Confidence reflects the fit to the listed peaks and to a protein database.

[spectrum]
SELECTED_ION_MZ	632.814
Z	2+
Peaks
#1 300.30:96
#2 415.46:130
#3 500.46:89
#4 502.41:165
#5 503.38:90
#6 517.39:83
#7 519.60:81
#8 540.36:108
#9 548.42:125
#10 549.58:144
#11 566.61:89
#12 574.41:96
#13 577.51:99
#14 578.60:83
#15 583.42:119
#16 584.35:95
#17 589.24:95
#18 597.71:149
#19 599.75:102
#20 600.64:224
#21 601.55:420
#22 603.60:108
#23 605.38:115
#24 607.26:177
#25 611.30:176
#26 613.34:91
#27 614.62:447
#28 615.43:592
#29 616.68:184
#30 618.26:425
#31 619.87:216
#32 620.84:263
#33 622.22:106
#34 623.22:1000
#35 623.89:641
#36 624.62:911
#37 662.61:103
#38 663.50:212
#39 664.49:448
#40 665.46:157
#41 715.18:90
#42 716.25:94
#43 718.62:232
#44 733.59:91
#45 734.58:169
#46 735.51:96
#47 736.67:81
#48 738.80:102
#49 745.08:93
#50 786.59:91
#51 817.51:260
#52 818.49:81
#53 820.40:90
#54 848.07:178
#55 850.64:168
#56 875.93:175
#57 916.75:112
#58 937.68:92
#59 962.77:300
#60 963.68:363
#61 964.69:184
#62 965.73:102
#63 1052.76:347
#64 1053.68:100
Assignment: LVDSWSSSDLR (secure)
Modified residues: none; Calculated monoisotopic mass: 1263.6095 Da; Intensity explained: 22%; Backbone bonds with an ion: 5 of 10; Observed mass: 1263.613 Da; Order taken from the database: L1-V2, S7-R11
Ions assigned:
m/z 577.51: y5
m/z 664.49: y6
m/z 850.64: y7
m/z 937.68: y8
m/z 1052.76: y9
m/z 415.46: b4
m/z 601.55: b5
m/z 583.42: b5-H2O
m/z 300.30: a3
m/z 623.89: precursor-H2O^2
m/z 665.46: y6 M+1
m/z 1053.68: y9 M+1

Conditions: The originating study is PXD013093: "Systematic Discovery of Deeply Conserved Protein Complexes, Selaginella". Organism: Selaginella moellendorffii. Conditions of this sample: run type: fraction series; material: green tissue; extract: native protein extract, size exclusion chromatography; fraction: SEC fraction 30. The protease used was trypsin. Data were collected on Orbitrap Fusion Lumos. Fragment m/z values are accurate only to about 0.5.